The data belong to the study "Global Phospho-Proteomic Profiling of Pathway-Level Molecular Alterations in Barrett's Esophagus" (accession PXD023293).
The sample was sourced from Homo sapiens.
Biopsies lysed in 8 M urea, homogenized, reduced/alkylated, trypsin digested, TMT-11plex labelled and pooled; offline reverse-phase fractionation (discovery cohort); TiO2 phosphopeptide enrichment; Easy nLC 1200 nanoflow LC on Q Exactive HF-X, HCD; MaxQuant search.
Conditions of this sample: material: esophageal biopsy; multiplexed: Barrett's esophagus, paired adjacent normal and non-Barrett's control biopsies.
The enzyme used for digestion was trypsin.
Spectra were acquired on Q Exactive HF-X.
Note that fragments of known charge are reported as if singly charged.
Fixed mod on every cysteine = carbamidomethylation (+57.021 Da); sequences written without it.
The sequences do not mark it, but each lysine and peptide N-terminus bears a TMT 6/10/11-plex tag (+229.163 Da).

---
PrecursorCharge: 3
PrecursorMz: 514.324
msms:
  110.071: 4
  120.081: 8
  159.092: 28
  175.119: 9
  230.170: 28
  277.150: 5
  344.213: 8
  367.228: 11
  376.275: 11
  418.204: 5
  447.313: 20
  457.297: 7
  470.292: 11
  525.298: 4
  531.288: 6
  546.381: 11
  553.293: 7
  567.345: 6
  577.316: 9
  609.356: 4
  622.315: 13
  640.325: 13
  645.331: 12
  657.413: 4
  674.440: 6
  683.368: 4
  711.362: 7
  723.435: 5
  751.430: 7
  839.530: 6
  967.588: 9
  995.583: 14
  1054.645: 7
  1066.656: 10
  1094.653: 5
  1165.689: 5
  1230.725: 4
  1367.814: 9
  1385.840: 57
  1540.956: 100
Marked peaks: 376.28 y1 +K; 447.31 y2 +A; 546.38 y3 +V; 674.44 y4 +Q; 1054.65 y8; 995.58 b7; 1094.65 b8 +V; 1165.69 b9 +A; 657.41 y4-NH3; 470.29 b2-NH3; 567.35 b3-NH3; 751.43 b5-NH3; 967.59 a7; 1066.66 a8; 1540.96 precursor; 230.17 intact tag
What it could be:
1. TRPPSVQVAK	0.99
PTMs: only the fixed ones | Molecular formula: C63[13C]8H123N17[15N]2O18 | Calculated mass: 1539.9503 Da | Backbone bonds with an ion: 5 of 9 | From protein: HLA class II histocompatibility antigen, DM beta chain (HLA-DMB, P28068) | Location: 112-121